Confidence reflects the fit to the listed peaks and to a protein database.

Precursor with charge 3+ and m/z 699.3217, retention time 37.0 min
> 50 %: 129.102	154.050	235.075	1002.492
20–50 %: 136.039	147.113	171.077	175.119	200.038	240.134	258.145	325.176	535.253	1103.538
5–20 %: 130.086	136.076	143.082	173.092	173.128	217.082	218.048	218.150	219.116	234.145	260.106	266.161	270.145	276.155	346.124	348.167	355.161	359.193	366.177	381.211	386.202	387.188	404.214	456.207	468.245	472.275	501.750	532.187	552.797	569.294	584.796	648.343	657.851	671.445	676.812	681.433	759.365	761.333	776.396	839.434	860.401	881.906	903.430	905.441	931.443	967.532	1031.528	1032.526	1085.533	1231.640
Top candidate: SM[Oxidation]VDASEEKTPEQIMQEK
Assignment confidence: secure
Molecular formula: C85H142N22O35S2; Share of listed intensity explained: 58%; Taxon: Homo sapiens; Order taken from the database: S1-M2, D4-E8
Peaks accounted for: 235.075 = b2, 1002.492 = y8, 129.102 = y1-H2O, 535.253 = y4, 1103.538 = y9, 147.113 = y1, 258.145 = y2-H2O, 171.077 = b2-CH4SO, 355.161 = PEQ internal, 276.155 = y2, 501.750 = y8++, 404.214 = y3, 881.906 = y15++, 776.396 = y6, 931.443 = y16++, 648.343 = y5, 346.124 = SEE internal, 386.202 = y3-H2O, 387.188 = y3-NH3, 130.086 = y1-NH3, 468.245 = PEQI internal, 905.441 = y7, 1231.640 = y10, 759.365 = y6-NH3, 359.193 = EKT internal, 217.082 = SE internal, 1085.533 = y9-H2O, 270.145 = b3-CH4SO, 260.106 = MQ internal, 456.207 = b5-CH4SO

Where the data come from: Organism of origin: Homo sapiens. Digested with trypsin. Fragmentation technique: HCD.